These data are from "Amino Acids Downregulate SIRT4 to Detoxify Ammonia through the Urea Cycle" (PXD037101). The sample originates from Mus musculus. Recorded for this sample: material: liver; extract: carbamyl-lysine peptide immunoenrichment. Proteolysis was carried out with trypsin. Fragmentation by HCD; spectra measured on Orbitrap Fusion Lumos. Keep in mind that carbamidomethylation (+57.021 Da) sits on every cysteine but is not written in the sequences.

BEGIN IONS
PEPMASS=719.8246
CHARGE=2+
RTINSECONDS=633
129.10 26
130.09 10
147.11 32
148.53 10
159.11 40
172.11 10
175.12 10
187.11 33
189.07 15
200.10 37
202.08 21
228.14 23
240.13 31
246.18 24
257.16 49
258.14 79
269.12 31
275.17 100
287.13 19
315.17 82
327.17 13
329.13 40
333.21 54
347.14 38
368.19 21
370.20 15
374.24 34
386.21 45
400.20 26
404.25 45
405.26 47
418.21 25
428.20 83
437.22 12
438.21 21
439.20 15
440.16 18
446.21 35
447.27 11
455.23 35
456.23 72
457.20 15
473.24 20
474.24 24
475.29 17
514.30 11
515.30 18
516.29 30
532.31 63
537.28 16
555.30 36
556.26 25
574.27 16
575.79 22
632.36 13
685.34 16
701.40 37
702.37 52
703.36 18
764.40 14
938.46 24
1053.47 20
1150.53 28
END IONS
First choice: SNSPDSSTDTSGKR (90%)
Modified residues: none
Formula: C54H91N19O27
Share of listed intensity explained: 7%
Cleavages seen: 7 of 13
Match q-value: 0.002
Protein: Poly(A) RNA polymerase, mitochondrial (Mtpap, Q9D0D3)
Measured neutral mass: 1437.635 Da
Residues whose order the peaks leave open: S1-N2, T8-T10, S11-K13
Assigned peaks:
175.12 → y1+
202.08 → b2+
447.27 → y4+
764.40 → y7+
938.46 → y9+
1053.47 → y10+
1150.53 → y11+